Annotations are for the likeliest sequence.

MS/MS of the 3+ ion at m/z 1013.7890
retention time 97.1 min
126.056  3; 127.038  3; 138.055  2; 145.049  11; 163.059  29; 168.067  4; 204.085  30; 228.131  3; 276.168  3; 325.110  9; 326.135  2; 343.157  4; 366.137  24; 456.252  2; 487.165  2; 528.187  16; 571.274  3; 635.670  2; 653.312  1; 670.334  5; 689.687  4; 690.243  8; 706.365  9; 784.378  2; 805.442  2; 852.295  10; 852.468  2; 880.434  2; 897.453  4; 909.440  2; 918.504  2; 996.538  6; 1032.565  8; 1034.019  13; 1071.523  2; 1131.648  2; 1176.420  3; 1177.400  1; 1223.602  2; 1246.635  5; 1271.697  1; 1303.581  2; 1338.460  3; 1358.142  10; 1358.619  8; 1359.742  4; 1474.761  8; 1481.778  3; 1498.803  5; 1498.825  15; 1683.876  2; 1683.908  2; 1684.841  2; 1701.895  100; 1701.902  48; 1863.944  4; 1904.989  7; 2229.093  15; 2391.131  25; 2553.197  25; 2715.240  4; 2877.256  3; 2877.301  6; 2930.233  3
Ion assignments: 276.168 -> y2 +TR, 1271.697 -> y11, 228.131 -> b2 +NL, 343.157 -> b3 +D, 456.252 -> b4 +L, 571.274 -> b5 +D, 670.334 -> b6 +V, 784.378 -> b7 +N, 897.453 -> b8 +L, 996.538 -> b9 +V, 326.135 -> b3-NH3, 653.312 -> b6-NH3, 880.434 -> b8-NH3, 138.055 -> ox HexNAc fragment, 168.067 -> ox HexNAc-2H2O, 204.085 -> ox HexNAc, 366.137 -> ox HexHexNAc, 528.187 -> ox Hex2HexNAc, 635.670 -> Y2^3, 689.687 -> Y3^3, 1034.019 -> Y3^2, 1498.825 -> Y0, 1701.902 -> Y1, 1904.989 -> Y2, 2229.093 -> Y4, 2391.131 -> Y5
Possible identities:
  NLDLDVNLVN(HexNAc2Hex7)ITR 0.90
Modifications: an N-glycan of composition HexNAc2Hex7 on N10
Monoisotopic mass: 3038.3436 Da
Matched intensity: 44%
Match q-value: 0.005
Observed mass: 3038.345 Da
Residues the ladder does not order: N1-L2, N10-I11, T12-R13

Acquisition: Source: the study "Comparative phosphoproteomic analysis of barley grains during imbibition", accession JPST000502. Sample details: organism: Hordeum vulgare; strain: Golden Promise; material: embryo; extract: phosphopeptide enrichment (HAMMOC, titania). Proteins were cut into peptides with trypsin. Spectrometer: TripleTOF 5600.